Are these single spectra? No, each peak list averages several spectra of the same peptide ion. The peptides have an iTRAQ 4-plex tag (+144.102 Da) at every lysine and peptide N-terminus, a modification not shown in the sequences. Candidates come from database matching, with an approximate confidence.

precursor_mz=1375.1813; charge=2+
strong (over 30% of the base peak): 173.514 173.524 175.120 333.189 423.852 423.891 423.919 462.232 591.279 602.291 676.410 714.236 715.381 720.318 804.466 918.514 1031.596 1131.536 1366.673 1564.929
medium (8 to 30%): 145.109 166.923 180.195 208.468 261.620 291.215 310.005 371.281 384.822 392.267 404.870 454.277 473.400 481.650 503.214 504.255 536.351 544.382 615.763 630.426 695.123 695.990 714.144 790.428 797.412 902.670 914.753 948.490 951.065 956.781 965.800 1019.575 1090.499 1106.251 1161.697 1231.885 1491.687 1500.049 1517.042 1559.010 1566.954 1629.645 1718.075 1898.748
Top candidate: KMQQNIQELEEQLEEEESAR (99%)
Mods: only the fixed ones
Chemical formula: C108[13C]6H189N31[15N]2O43S
Order not shown by the fragments: K1-Q3, Q7-E11, Q12-E14, S18-A19
Ion assignments:
145.109 → cleaved tag
175.120 → y1
333.189 → y3
462.232 → y4
591.279 → y5
676.410 → b3
720.318 → y6
804.466 → b4
918.514 → b5
1031.596 → b6
1090.499 → y9
1366.673 → parent-NH3++

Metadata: Sample source (organism): Plasmodium falciparum. The technique used to fragment the peptides was HCD.